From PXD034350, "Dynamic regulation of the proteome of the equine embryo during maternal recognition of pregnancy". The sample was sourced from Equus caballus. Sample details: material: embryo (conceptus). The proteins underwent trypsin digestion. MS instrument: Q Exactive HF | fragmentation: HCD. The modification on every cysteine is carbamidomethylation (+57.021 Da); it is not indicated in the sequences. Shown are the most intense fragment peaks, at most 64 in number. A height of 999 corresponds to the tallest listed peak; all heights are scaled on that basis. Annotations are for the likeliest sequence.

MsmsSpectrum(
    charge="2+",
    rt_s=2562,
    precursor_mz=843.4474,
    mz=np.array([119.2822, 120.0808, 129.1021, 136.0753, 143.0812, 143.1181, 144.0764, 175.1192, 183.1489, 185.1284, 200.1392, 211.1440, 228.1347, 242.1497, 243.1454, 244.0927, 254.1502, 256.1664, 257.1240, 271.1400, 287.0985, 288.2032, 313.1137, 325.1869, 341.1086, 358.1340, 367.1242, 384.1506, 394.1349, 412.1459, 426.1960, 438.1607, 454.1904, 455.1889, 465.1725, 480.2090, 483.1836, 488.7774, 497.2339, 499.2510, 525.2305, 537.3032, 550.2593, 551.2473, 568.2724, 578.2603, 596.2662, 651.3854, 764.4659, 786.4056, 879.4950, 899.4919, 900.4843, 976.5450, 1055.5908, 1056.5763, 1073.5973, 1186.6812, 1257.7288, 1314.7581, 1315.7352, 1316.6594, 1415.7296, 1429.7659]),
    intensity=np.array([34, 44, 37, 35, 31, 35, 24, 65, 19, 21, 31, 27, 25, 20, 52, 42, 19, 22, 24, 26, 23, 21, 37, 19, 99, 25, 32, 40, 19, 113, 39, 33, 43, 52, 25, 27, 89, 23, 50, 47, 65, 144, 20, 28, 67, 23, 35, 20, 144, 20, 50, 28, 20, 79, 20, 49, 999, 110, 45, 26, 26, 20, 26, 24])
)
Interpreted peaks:
imm(Y) 136.0753
b2 143.0812
y1 175.1192
int(LP-CO) 183.1489
int(AL) 185.1284
int(LP) 211.1440
int(GAL) 242.1497
int(N[+0.9840]GA) 244.0927
b3 257.1240
int(NN[+0.9840]G) 287.0985
y2 288.2032
int(ANN[+0.9840]G) 358.1340
b5-NH3 412.1459
b6-NH3 483.1836
y8++ 488.7774
y9++ 537.3032
b7-NH3 596.2662
y5 651.3854
y6 764.4659
y7 879.4950
y8 976.5450
y9-H2O 1055.5908
y9-NH3 1056.5763
y9 1073.5973
y10 1186.6812
y11 1257.7288
y13 1429.7659
Top candidate: AANN[+0.9840]GALPPDLSYIIR
How sure: 90%
Chemical formula: C75H120N20O24
Calculated monoisotopic mass: 1684.8784 Da
Mass error: +1.1 ppm
Intensity explained: 64%
Bond coverage: 11 of 15
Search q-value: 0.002
Source protein: Cytochrome c1, heme protein, mitochondrial (CYC1, A0A9L0R7C9)
Organism: Equus caballus